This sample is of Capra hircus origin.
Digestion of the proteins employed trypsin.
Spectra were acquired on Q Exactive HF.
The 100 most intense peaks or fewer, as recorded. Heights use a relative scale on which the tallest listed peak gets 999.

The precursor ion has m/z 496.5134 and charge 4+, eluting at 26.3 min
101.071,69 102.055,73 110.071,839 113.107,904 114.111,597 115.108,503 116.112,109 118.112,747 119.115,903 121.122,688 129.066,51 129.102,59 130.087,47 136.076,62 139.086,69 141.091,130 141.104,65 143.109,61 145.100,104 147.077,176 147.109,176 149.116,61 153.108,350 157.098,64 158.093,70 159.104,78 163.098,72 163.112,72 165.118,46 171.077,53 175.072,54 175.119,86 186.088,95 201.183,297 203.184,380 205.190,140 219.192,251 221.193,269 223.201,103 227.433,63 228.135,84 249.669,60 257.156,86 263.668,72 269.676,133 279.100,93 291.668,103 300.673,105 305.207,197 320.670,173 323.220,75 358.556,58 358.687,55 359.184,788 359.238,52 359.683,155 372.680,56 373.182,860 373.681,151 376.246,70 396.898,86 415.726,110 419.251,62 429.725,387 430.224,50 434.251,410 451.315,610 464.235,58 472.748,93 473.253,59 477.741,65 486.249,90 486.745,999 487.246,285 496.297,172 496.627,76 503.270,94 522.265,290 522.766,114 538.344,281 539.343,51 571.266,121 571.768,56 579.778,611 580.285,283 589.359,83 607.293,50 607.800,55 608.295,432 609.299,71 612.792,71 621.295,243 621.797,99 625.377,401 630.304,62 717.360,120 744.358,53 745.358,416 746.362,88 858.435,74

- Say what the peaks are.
  102.055 imm E
110.071 imm H
113.107 tag reporter
114.111 tag reporter
115.108 tag reporter
116.112 tag reporter
118.112 tag reporter
119.115 tag reporter
121.122 tag reporter
147.077 int SS-CO
158.093 int NA-CO
175.072 int SS
186.088 int NA
269.676 y2²⁺
373.182 b3²⁺
373.681 b3²⁺ M+1
429.725 b4²⁺
430.224 b4²⁺ M+1
434.251 b1
451.315 y1
477.741 b5-H2O²⁺
486.745 b5²⁺
487.246 b5²⁺ M+1
522.265 b6²⁺
522.766 b6²⁺ M+1
538.344 y2
539.343 y2 M+1
571.266 b7-NH3²⁺
571.768 b7-NH3²⁺ M+1
579.778 b7²⁺
580.285 b7²⁺ M+1
608.295 b2
609.299 b2 M+1
621.295 b8-H2O²⁺
621.797 b8-H2O²⁺ M+1
625.377 y3
630.304 b8²⁺
717.360 a3
745.358 b3
746.362 b3 M+1
858.435 b4

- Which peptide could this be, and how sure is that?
  [+304.2054]-EC[+71.0371]HLNADTVSSK[+304.2054] (0.90)

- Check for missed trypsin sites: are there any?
  No.